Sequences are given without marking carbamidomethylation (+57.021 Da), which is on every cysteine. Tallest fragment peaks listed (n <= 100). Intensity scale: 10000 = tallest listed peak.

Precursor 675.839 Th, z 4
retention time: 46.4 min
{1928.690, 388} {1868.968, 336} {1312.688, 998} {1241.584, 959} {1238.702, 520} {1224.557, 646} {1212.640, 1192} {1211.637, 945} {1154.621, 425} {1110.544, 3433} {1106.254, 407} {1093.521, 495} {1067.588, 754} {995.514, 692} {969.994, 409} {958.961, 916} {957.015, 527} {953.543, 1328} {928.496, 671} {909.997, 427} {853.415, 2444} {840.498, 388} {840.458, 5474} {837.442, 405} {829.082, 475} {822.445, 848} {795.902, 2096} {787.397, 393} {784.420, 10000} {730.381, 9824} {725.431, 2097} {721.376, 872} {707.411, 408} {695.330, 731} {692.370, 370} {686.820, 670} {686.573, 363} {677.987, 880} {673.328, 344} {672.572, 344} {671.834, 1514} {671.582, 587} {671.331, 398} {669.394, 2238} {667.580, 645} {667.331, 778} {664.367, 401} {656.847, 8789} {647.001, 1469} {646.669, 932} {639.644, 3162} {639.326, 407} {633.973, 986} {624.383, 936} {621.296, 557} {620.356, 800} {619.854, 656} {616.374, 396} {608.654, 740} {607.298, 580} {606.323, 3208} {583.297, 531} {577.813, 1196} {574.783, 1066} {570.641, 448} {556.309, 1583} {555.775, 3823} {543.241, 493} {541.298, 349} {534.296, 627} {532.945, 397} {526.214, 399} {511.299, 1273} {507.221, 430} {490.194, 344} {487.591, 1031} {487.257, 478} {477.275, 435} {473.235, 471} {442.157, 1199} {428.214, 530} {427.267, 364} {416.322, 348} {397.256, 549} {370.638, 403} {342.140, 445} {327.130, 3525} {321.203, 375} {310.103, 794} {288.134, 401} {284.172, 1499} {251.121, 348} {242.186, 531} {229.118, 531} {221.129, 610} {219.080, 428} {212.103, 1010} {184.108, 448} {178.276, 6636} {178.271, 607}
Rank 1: KIGQEIDPNDMFTGSNIDTLNIHK, 99%
Modified residues: none
Molecular formula: C116H186N32O40S
Backbone bonds with an ion: 20 of 23
Identified fragments:
* 784.42 = b7
* 730.38 = y13^2
* 656.85 = y12^2
* 840.46 = y7
* 555.78 = b10^2
* 327.13 = int. DPN
* 1110.54 = b10
* 606.32 = y11^2
* 639.64 = y17^3
* 853.42 = y15^2
* 669.39 = b6
* 725.43 = y6
* 795.90 = y14^2
* 556.31 = b5
* 671.83 = prec-NH3^4 iso1
* 284.17 = y2
* 953.54 = y8
* 511.30 = y4
* 442.16 = int. DPND
* 577.81 = y10^2
* 1212.64 = y11 iso1
* 212.10 = int. PN
* 1312.69 = y12
* 1241.58 = b11
* 1211.64 = y11
* 624.38 = y5
* 958.96 = y17^2
* 677.99 = y18^3
* 721.38 = y13-H2O^2
* 822.45 = y7-H2O
* 1067.59 = y9
* 995.51 = b9
* 1224.56 = b11-NH3
* 534.30 = y9^2
* 671.58 = prec-NH3^4
* 607.30 = y16^3
* 621.30 = b11^2
* 397.26 = y3
* 229.12 = int. ID
* 242.19 = b2
* 428.21 = int. IGQE
* 1093.52 = b10-NH3
* 487.26 = y13^3
* 184.11 = int. PN-CO
* 477.28 = y8^2
* 1154.62 = y10
* 671.33 = prec-H2O^4
* 427.27 = b4

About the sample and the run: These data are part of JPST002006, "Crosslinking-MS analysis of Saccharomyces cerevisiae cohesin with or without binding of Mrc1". Source species: Saccharomyces cerevisiae. The sample: material: purified proteins (cohesin, Tof1-Csm3, Chl1); treatment: with Mrc1; extract: size exclusion chromatography crosslink enrichment; fraction: SEC fraction 7. Proteins were digested with trypsin. For these measurements the instrument was Orbitrap Fusion Lumos.